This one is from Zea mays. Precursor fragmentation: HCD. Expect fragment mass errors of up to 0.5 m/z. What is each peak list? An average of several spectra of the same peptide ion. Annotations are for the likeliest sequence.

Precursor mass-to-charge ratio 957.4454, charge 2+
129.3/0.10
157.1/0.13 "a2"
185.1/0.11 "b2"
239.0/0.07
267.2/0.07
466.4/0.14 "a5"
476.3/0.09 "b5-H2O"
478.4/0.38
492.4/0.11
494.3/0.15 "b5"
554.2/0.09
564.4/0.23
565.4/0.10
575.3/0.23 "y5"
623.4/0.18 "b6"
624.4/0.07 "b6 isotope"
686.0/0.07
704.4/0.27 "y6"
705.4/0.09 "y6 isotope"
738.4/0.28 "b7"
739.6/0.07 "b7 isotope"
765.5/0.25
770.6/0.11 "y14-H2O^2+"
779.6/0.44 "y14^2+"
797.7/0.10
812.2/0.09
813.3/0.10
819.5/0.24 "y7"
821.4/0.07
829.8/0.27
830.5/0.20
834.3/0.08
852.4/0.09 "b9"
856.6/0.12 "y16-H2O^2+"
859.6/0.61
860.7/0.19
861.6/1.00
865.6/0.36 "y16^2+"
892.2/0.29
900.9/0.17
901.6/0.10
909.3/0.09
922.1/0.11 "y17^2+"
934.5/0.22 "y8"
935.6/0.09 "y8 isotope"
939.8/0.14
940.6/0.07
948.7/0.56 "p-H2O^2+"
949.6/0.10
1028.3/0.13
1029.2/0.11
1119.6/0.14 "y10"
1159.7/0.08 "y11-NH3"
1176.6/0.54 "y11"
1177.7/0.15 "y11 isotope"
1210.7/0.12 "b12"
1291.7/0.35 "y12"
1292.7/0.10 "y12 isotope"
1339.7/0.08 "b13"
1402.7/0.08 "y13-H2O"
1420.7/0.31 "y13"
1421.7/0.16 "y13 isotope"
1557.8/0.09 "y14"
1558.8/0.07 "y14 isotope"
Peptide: ALATHEDGGKDDESRAEL
Confidence: high, 99%
Mods: none; Monoisotopic mass: 1912.8763 Da; Residues whose order the peaks leave open: A3-T4, S14-L18